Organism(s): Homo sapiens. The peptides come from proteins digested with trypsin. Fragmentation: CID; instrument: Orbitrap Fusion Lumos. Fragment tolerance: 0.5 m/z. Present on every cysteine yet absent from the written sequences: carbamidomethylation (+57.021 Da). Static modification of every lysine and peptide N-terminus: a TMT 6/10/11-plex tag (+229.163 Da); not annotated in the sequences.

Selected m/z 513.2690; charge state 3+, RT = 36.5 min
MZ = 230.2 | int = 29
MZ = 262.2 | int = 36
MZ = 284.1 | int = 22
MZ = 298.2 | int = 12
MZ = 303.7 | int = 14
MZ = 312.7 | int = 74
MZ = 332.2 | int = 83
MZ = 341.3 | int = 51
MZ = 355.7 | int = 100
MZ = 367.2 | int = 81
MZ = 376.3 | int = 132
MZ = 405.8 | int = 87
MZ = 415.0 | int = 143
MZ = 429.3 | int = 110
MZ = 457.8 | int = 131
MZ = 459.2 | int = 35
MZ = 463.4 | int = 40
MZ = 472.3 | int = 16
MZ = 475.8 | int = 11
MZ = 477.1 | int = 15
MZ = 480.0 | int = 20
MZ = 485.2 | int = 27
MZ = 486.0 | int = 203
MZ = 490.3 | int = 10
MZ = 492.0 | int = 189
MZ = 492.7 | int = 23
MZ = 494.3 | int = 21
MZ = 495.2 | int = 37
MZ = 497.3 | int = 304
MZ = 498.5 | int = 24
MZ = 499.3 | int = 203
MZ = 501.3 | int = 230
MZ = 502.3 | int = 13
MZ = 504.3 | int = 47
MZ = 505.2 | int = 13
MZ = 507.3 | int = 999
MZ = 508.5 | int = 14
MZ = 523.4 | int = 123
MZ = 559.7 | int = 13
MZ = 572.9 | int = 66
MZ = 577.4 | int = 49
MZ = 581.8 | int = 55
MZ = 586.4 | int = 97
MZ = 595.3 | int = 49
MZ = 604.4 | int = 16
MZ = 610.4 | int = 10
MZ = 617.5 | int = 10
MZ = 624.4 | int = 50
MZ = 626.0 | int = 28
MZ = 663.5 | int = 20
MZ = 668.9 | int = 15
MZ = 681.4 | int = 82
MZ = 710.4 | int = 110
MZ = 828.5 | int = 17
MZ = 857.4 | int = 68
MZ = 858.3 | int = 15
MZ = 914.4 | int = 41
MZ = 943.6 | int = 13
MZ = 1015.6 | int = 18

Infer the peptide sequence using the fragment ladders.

The precursor at m/z 513.2690, charge 3+, has a neutral mass of 1536.785 Da.

We read the y series from the C-terminus, starting from water plus a proton (19.018):
y1 376.3: +357.3 = K(+229.16)
y2 523.4: +147.1 = a gap consistent with F, or M(+15.99)
y3 624.4: +101.0 = T
y4 681.4: +57.0 = G
y5 828.5: +147.1 = F
Going from the last y ion to the whole peptide (MH+): 709.3 = a stretch that the mass alone does not identify

Beginning at a proton (1.007), read the b ions from the N-terminus:
b1 367.2: +366.2 = H with the terminal +229.16
b3 595.3: +228.1 = a gap, perhaps D + L/I, or E + V, or M + P, or N + N
b4 710.4: +115.1 = D
b5 857.4: +147.0 = F
b6 914.4: +57.0 = G
From the final b ion to the full peptide (MH+, water subtracted): 605.4 = a stretch that the mass alone does not identify

These singly charged ions give only part of the sequence: H[228.1 Da]DFGT[147.1 Da]K.

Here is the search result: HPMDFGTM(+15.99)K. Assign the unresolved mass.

PM weighs 228.093, for the gap of 228.1.
M(+15.99) weighs 147.035, for the gap of 147.1.
Whole peptide: calculated 1536.783 Da, measured 1536.785.

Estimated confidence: 0.99
Peak identities:
| m/z | ion |
|---|---|
| 376.3 | y1 +K |
| 523.4 | y2 +M(+15.99) |
| 262.2 | y2^2+ |
| 624.4 | y3 +T |
| 312.7 | y3^2+ |
| 681.4 | y4 +G |
| 341.3 | y4^2+ |
| 828.5 | y5 +F |
| 415.0 | y5^2+ |
| 586.4 | y8^2+ +PMD |
| 367.2 | b1 +H |
| 595.3 | b3 +PM |
| 710.4 | b4 +D |
| 355.7 | b4^2+ |
| 857.4 | b5 +F |
| 429.3 | b5^2+ |
| 914.4 | b6 +G |
| 457.8 | b6^2+ |
| 581.8 | b8^2+ +TM(+15.99) |
| 332.2 | y4-H2O^2+ |
| 405.8 | y5-H2O^2+ |
| 463.4 | y6-H2O^2+ |
| 499.3 | b7-H2O^2+ |
| 572.9 | b8-H2O^2+ |
| 507.3 | p-H2O^3+ |
| 858.3 | b5 iso1 |